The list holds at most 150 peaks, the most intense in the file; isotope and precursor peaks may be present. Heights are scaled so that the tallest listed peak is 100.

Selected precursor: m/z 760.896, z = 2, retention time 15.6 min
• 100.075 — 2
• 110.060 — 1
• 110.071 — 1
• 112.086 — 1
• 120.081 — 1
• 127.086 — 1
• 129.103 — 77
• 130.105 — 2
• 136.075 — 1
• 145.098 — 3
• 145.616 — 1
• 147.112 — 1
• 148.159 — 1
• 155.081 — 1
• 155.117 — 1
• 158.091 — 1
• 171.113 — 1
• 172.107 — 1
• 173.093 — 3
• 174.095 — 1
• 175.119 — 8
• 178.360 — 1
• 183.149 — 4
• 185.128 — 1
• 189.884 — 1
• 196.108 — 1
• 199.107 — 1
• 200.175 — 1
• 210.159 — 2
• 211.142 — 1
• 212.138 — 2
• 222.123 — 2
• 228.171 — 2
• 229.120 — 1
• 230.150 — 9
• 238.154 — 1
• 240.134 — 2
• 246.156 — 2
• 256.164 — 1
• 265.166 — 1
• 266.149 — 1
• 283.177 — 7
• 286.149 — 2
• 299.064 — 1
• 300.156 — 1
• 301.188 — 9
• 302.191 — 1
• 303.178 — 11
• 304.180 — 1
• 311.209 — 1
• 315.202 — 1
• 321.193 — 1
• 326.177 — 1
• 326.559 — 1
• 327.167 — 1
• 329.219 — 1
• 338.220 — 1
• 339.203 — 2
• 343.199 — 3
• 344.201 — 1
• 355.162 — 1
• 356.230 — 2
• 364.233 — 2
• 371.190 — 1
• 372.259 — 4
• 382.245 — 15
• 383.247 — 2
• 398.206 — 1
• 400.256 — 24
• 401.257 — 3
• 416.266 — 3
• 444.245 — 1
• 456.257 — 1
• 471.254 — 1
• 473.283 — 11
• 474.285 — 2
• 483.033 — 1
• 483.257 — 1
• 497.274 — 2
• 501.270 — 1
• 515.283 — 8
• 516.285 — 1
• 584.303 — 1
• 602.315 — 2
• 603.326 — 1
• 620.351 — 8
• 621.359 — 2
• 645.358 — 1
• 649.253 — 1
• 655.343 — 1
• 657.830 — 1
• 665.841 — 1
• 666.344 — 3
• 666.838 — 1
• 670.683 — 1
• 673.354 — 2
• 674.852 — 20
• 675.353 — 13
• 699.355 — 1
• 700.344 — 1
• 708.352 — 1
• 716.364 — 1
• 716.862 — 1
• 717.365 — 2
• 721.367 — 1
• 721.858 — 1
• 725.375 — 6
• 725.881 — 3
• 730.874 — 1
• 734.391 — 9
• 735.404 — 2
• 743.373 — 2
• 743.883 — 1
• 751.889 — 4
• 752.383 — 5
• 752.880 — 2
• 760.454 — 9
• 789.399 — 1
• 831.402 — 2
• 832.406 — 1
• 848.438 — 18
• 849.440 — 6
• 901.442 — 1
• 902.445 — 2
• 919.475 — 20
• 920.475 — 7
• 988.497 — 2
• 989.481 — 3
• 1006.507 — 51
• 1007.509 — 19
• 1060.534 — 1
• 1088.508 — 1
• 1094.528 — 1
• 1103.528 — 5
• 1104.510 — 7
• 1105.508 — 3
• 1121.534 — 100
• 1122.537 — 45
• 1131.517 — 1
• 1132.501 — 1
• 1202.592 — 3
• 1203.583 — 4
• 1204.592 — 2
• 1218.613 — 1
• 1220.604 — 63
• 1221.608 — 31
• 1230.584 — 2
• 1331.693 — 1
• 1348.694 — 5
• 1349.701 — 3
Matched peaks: 175.12: y1 +R, 246.16: y2 +A, 303.18: y3 +G, 416.27: y4 +I, 473.28: y5 +G, 620.35: y6 +F, 734.39: y7 +N, 848.44: y8 +N, 919.48: y9 +A, 1006.51: y10 +S, 1121.53: y11 +D, 1220.60: y12 +V, 1348.69: y13 +K, 674.85: y13²⁺, 725.38: y14²⁺ +T, 173.09: b2 +AT, 301.19: b3 +K, 400.26: b4 +V, 515.28: b5 +D, 602.32: b6 +S, 673.35: b7 +A, 901.44: b9 +NN, 1218.61: b12 +FGI, 158.09: y1-NH3, 286.15: y3-NH3, 456.26: y5-NH3, 603.33: y6-NH3, 717.37: y7-NH3, 902.45: y9-NH3, 988.50: y10-H2O, 989.48: y10-NH3, 1103.53: y11-H2O, 1104.51: y11-NH3, 1202.59: y12-H2O, 1203.58: y12-NH3, 665.84: y13-H2O²⁺, 666.34: y13-NH3²⁺, 716.36: y14-H2O²⁺, 155.08: b2-H2O, 283.18: b3-H2O, 382.25: b4-H2O, 497.27: b5-H2O, 584.30: b6-H2O, 655.34: b7-H2O, 1088.51: b11-NH3, 145.10: a2, 372.26: a4, 645.36: a7, 751.89: prec-H2O²⁺, 752.38: prec-NH3²⁺, 171.11: GI internal, 200.18: KV-CO internal, 212.14: TK-H2O internal, 228.17: KV internal, 230.15: TK internal, 311.21: TKV-H2O internal, 329.22: TKV internal, 343.20: KVD internal, 444.25: TKVD internal, 112.09: imm R-NH3, 120.08: imm F, 174.10: b2 isotope, 302.19: b3 isotope, 304.18: y3 isotope, 344.20: KVD internal isotope, 383.25: b4-H2O isotope, 401.26: b4 isotope, 474.29: y5 isotope, 516.29: b5 isotope, 621.36: y6 isotope, 675.35: y13²⁺ isotope, 716.86: y14-H2O²⁺ isotope, 725.88: y14²⁺ isotope, 752.88: prec-NH3²⁺ isotope, 849.44: y8 isotope, 920.48: y9 isotope, 1007.51: y10 isotope, 1105.51: y11-NH3 isotope, 1122.54: y11 isotope, 1204.59: y12-NH3 isotope, 1221.61: y12 isotope, 1349.70: y13 isotope
Peptide matches:
  ATKVDSANNFGIGAR: 99%
Elemental formula: C64H105N21O22 | Bonds covered: 14 of 14 | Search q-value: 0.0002

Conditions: Biological source: Vibrio cholerae O1 biovar El Tor str. N16961. Sample details: strain: N16961; material: membrane fraction; fraction: gel band 10. Enzyme: trypsin. Data were collected on Orbitrap Fusion Lumos.